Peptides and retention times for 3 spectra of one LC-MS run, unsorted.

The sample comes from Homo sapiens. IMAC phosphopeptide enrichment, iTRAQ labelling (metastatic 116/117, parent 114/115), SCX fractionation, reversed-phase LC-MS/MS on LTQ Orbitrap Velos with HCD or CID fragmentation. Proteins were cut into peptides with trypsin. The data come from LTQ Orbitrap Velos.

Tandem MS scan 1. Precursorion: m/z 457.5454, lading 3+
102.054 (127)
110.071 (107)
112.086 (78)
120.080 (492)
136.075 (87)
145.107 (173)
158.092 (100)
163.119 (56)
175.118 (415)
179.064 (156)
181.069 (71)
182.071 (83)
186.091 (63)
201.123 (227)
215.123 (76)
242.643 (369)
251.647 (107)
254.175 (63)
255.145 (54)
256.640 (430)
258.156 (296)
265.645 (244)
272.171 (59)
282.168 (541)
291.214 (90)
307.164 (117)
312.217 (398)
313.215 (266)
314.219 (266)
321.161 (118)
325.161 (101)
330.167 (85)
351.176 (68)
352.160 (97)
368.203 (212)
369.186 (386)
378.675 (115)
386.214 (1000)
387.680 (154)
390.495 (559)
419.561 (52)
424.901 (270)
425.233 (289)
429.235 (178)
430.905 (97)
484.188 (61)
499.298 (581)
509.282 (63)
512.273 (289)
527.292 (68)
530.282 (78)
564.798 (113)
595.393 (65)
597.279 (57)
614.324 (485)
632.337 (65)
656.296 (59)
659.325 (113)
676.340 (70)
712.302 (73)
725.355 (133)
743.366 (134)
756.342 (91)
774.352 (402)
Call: [+144.1021]-HFTEDIQT[+79.9663]R - 99%
Assignments:
y1: 175.118
y3: 484.188
y4: 597.279
y5: 712.302
b1: 282.168
b2: 429.235
b2^2+: 215.123
b3: 530.282
b3^2+: 265.645
b4: 659.325
b4^2+: 330.167
b5: 774.352
b5^2+: 387.680
y1-NH3: 158.092
y2-H3PO4: 258.156
y3-H3PO4: 386.214
y4-H3PO4: 499.298
y5-H3PO4: 614.324
y6-H3PO4: 743.366
b3-H2O: 512.273
b3-H2O^2+: 256.640
b4-H2O^2+: 321.161
b5-H2O: 756.342
b5-H2O^2+: 378.675
a1: 254.175
imm E: 102.054
imm H: 110.071
imm R-NH3: 112.086
imm F: 120.080
cleaved tag: 145.107
Recorded at 29.4 min

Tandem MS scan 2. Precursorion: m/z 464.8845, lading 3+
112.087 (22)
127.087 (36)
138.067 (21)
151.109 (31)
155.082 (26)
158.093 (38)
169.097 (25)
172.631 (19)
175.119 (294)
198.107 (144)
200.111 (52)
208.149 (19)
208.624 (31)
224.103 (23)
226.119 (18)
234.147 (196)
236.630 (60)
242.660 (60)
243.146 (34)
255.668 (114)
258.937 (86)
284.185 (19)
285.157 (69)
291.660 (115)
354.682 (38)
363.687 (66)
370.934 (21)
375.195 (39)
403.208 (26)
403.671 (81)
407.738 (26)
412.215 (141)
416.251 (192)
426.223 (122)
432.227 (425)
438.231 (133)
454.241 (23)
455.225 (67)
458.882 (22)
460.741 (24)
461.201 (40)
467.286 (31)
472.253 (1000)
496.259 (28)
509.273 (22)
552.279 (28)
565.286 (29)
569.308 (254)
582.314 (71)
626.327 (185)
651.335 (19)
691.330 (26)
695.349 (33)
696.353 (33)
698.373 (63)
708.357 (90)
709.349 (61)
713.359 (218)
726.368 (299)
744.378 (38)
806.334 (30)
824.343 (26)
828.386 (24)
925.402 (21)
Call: [+144.1021]-RPS[+79.9663]DSGPPAER - 99%
Assignments:
y1: 175.119
y4: 472.253
y4^2+: 236.630
y5: 569.308
y5^2+: 285.157
y6: 626.327
y7: 713.359
y8: 828.386
b1^2+: 151.109
b6: 824.343
b7^2+: 461.201
y1-NH3: 158.093
y4-H2O: 454.241
y4-NH3: 455.225
y5-NH3: 552.279
y7-H2O: 695.349
b3-H3PO4: 467.286
b3-H3PO4^2+: 234.147
b4-H3PO4: 582.314
b4-H3PO4^2+: 291.660
b6-H3PO4: 726.368
b6-H2O: 806.334
b6-H3PO4^2+: 363.687
b6-H2O^2+: 403.671
b7-H3PO4^2+: 412.215
b8-H3PO4^2+: 460.741
b9-H3PO4^2+: 496.259
precursor-H3PO4^3+: 432.227
precursor-H2O^3+: 458.882
internal GP-CO: 127.087
internal GP: 155.082
internal PA: 169.097
imm R-NH3: 112.087
Recorded at 5.3 min

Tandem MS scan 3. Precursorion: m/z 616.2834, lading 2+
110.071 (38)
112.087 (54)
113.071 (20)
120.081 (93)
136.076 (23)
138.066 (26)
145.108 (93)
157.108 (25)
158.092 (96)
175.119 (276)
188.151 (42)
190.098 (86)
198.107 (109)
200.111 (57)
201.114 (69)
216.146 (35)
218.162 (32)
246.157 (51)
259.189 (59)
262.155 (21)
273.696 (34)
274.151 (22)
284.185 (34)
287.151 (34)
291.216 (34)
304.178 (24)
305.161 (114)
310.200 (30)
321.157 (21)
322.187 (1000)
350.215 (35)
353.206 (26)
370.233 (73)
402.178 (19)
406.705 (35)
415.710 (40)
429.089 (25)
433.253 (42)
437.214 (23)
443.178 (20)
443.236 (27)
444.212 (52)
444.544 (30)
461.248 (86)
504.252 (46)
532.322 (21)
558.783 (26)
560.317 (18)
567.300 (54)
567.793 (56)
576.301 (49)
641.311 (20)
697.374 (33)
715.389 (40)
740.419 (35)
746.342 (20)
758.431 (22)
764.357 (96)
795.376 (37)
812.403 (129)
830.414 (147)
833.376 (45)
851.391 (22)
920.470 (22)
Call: [+144.1021]-RS[+79.9663]PTEDFR - 99%
Assignments:
y1: 175.119
y2: 322.187
y3: 437.214
y6: 764.357
y1-H2O: 157.108
y1-NH3: 158.092
y2-H2O: 304.178
y2-NH3: 305.161
y6-H2O: 746.342
y7-H3PO4: 833.376
b2-H3PO4: 370.233
b5-H3PO4: 697.374
b6-H3PO4: 812.403
b6-H3PO4^2+: 406.705
precursor-H3PO4^2+: 567.300
internal PTED: 443.178
imm R-NH3: 112.087
imm F: 120.081
cleaved tag: 145.108
precursor-H3PO4^2+ iso1: 567.793
Recorded at 16.1 min